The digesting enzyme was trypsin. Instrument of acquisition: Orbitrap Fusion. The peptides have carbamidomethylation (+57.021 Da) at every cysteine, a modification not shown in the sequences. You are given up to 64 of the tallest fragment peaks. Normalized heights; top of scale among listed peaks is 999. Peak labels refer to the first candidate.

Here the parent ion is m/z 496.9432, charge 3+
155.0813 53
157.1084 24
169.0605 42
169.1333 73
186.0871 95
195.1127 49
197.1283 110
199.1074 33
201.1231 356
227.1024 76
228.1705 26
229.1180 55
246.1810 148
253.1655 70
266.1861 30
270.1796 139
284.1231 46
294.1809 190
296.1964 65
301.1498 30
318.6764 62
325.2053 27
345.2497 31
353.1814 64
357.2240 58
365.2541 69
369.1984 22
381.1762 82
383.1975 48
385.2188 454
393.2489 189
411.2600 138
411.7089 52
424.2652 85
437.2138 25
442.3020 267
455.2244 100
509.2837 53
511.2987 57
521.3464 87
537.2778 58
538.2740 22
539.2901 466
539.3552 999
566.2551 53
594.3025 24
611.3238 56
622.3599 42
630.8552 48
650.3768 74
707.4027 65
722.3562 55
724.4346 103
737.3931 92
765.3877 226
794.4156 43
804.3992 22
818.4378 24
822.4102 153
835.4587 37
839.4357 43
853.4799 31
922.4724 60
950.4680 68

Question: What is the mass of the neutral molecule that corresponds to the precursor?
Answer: M = (m/z − 1.00728) × 3 = 1487.808 Da.

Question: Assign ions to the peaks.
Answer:
m/z 246.1810: y2
m/z 345.2497: y3
m/z 442.3020: y4
m/z 539.3552: y5
m/z 270.1796: y5 2+
m/z 724.4346: y7
m/z 853.4799: y8
m/z 630.8552: y12 2+
m/z 229.1180: b2
m/z 385.2188: b3
m/z 539.2901: b5
m/z 318.6764: b6 2+
m/z 765.3877: b7
m/z 383.1975: b7 2+
m/z 822.4102: b8
m/z 411.7089: b8 2+
m/z 950.4680: b9
m/z 228.1705: y2-H2O
m/z 707.4027: y7-NH3
m/z 835.4587: y8-H2O
m/z 804.3992: b8-H2O
m/z 201.1231: a2
m/z 357.2240: a3
m/z 511.2987: a5
m/z 737.3931: a7
m/z 794.4156: a8
m/z 922.4724: a9
m/z 155.0813: PG internal
m/z 169.1333: PV-CO internal
m/z 186.0871: GQ internal
m/z 195.1127: PP internal
m/z 197.1283: PV internal
m/z 199.1074: PE-CO internal
m/z 227.1024: PE internal
m/z 284.1231: GPE internal
m/z 294.1809: PPV internal
m/z 296.1964: PVV internal
m/z 381.1762: PGPE internal
m/z 393.2489: PPVV internal
m/z 424.2652: LRPG internal
m/z 566.2551: PGPEGQ internal

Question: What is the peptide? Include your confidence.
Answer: DLRPGPEGQPPVVK 99%

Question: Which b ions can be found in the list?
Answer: b2, b3, b5, b6, b7, b8 and b9.

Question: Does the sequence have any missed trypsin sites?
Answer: The peptide contains none.

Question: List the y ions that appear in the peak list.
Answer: y2, y3, y4, y5, y7, y8 and y12.